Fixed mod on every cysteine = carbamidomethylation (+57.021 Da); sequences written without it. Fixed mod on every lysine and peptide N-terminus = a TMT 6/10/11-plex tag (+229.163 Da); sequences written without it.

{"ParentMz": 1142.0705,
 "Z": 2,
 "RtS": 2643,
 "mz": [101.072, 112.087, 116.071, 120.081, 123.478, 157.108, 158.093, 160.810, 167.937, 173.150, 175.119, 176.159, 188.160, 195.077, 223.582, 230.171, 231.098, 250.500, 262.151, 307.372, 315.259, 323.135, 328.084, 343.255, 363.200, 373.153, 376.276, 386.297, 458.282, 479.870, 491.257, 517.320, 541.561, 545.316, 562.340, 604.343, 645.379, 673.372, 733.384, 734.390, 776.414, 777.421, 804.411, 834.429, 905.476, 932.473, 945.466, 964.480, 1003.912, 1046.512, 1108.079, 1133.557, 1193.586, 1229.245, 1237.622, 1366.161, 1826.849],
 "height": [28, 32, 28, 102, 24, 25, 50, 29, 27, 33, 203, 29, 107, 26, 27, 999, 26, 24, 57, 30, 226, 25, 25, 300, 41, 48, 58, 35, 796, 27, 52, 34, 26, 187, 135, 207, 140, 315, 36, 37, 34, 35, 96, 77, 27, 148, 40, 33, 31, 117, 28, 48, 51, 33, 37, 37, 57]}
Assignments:
175.119: y1
262.151: y2
363.200: y3
491.257: y4
604.343: y5
733.384: y6
834.429: y7
1237.622: y10
343.255: b1
458.282: b2
545.316: b3
673.372: b4
804.411: b5
932.473: b6
1046.512: b7
1193.586: b8
157.108: y1-H2O
158.093: y1-NH3
945.466: y8-NH3
315.259: a1
517.320: a3
645.379: a4
776.414: a5
1133.557: precursor-NH3(2+)
231.098: TE internal
101.072: immonium Q
112.087: immonium R-NH3
120.081: immonium F
230.171: cleaved tag
Interpretation: LDSQMQNFQQTEIQTSR
Probability: 99%
PTMs: only the fixed ones | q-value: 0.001 | Protein: Xin actin-binding repeat-containing protein 2 (Xirp2, Q4U4S6) | Position in protein: 2602-2618 | Neutral mass: 2282.126 Da

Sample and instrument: This one is from Mus musculus. The sample: strain: C57BL/6 background; material: tibialis anterior muscle; health: mixed: healthy and Duchenne muscular dystrophy models; multiplexed genotypes: wild type, mdx, mdx52 (3 mice each); fraction: IEF fraction 32. Proteins were digested with trypsin. Which instrument and fragmentation? Q Exactive and HCD.